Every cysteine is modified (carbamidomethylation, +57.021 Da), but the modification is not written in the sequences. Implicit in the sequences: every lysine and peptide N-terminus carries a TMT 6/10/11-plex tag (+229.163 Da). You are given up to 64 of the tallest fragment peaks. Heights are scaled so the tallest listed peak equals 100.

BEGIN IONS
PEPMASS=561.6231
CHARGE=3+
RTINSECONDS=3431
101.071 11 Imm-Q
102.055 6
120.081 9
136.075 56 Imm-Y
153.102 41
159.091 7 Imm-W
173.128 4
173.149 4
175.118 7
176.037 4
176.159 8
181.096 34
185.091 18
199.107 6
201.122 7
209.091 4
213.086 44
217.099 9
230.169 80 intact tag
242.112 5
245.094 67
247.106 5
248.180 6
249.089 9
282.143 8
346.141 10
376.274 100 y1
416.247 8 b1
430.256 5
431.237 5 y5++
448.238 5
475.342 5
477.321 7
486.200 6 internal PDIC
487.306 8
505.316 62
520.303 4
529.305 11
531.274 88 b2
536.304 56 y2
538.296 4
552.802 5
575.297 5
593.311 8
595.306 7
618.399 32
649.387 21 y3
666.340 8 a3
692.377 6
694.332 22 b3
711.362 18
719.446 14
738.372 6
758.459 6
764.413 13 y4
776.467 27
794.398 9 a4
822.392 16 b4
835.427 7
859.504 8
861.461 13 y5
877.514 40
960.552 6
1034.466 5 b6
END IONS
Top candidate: WDYQPDICK
Certainty: 0.99
Modified residues: only the fixed ones; Elemental formula: C71[13C]8H117N15[15N]2O21S; Precursor mass error: -3.9 ppm; Explained intensity: 46%

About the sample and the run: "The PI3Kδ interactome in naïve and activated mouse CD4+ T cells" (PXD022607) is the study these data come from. The specimen is from Mus musculus. Experimental condition: material: CD4+ T cell blasts; extract: streptavidin affinity purification; mixed: p110δ-AviTag vs control pull-down, unstimulated vs TCR-stimulated. Proteolysis was carried out with trypsin. For these measurements the instrument was Q Exactive Plus and fragmentation was done by HCD.